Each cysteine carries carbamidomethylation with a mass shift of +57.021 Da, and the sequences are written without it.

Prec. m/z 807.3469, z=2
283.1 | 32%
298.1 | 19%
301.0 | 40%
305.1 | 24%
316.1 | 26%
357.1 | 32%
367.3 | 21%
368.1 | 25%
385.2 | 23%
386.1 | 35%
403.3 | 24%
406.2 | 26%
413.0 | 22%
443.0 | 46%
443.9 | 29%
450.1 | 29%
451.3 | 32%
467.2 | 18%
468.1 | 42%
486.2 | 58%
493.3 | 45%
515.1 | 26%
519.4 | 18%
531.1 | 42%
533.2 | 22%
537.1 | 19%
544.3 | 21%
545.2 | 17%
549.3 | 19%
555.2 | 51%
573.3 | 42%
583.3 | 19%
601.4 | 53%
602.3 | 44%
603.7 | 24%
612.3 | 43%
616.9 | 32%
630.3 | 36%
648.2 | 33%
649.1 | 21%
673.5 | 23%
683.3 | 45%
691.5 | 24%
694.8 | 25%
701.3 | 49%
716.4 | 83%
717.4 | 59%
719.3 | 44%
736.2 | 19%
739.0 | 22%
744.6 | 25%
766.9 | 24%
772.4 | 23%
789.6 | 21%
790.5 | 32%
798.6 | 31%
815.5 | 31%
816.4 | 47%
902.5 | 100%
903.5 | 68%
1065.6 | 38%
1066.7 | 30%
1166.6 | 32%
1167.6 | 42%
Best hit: DGQM[Oxidation]TYSVDGTGPNR - confident
Modifications: oxidation on M4
Chemical formula: C64H100N20O27S
Mass error: +0.3 ppm
Intensity explained: 30%
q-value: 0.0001
Source protein: Catalase (katA, A0A1S1NVM4)
Protein positions: 376-390
Precursor neutral mass: 1612.679 Da
Ion assignments: 386.1 (y3 +PNR), 544.3 (y5 +TG), 601.4 (y6 +G), 716.4 (y7 +D), 815.5 (y8 +V), 902.5 (y9 +S), 1065.6 (y10 +Y), 1166.6 (y11 +T), 301.0 (b3 +DGQ), 549.3 (b5 +M[Oxidation]T), 368.1 (y3-18), 583.3 (y6-18), 283.1 (b3-18), 798.6 (prec-18^2), 903.5 (y9 M+1), 1066.7 (y10 M+1)

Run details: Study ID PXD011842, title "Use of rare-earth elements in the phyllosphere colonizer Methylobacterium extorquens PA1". Taxon: Methylorubrum extorquens PA1. Conditions of this sample: strain: PA1; material: bacterial cells; setting: in planta (Arabidopsis thaliana phyllosphere). Digested with trypsin. How were the spectra acquired? On Orbitrap Fusion, using HCD. Low-resolution MS/MS; allow 0.5 m/z on fragment masses.